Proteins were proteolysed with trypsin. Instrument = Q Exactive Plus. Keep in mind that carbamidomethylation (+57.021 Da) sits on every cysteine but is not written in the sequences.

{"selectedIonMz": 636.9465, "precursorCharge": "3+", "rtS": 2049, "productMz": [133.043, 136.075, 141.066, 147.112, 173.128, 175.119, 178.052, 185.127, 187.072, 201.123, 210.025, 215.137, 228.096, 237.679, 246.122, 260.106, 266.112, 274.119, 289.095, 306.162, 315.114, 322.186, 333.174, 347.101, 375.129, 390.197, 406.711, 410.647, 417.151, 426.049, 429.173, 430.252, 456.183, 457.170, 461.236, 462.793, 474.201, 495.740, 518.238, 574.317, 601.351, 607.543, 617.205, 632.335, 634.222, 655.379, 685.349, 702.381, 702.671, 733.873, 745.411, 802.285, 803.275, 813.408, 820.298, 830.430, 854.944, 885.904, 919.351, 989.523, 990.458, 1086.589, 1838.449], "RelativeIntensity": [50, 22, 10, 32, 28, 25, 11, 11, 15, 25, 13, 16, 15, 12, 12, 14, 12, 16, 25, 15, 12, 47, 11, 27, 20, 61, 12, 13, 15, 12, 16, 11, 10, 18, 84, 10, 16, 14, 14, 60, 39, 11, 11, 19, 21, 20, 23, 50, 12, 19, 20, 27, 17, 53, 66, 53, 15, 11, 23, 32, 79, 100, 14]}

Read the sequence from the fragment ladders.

Since the precursor at m/z 636.9465 has charge 3+, its neutral mass is 1907.818 Da.

y ions: C-terminus first, starting mass water plus a proton (19.018):
y1 147.112: +128.094 = K
y? 333.174: +186.062 = a gap that fits W, or A + D, or E + G (order open)
y? 390.197: +57.023 = G
y? 461.236: +71.039 = A
y? 574.317: +113.081 = L/I
y? 702.381: +128.064 = Q
y? 830.430: +128.049 = Q
y? 990.458: +160.028 = C(+57.02)
Gap between the last y ion and the whole peptide (MH+): 918.37 = a gap of unknown composition

b ions read from the N-terminal end; the starting point is a proton (1.007):
b2 260.106: +259.099 = a gap that fits C(+57.02) + V, or M + Q (order open)
b3 375.129: +115.023 = D
b4 474.201: +99.072 = V
b5 634.222: +160.021 = C(+57.02)
b? 820.298: +186.076 = a gap that fits W, or A + D, or E + G (order open)
b? 919.351: +99.053 = V

That gives [gap 259.099]DVC[gap 186.076]VCQQLAG[gap 186.062]K; these steps do not settle the rest. L stands for leucine or isoleucine, which have the same mass.

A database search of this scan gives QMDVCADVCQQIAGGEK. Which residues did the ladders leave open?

259.099: QM, 259.099 by calculation
186.076: AD, 186.064 by calculation
186.062: GE, 186.064 by calculation
Peptide mass: 1907.818 Da (calculated).

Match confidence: confident
Explained peaks: {"y5+": 461.24, "y9+": 990.46, "b7+": 820.30, "y4+": 390.20, "y6+": 574.32, "y8-NH3+": 813.41, "y8+": 830.43, "y7+": 702.38, "imm(C(cam))": 133.04, "y1+": 147.11, "b7-H2O+": 802.29, "int. CAD": 347.10, "int. CQ": 289.10, "b8+": 919.35, "y7-NH3+": 685.35, "b5+": 634.22, "b3+": 375.13, "b4-NH3+": 457.17, "b7-NH3+": 803.28, "b4+": 474.20, "int. CQQ": 417.15, "int. AD": 187.07, "y9++": 495.74, "b2+": 260.11, "y8-H2O++": 406.71, "int. IA": 185.13, "b5-NH3+": 617.21, "y3+": 333.17, "b4-H2O+": 456.18}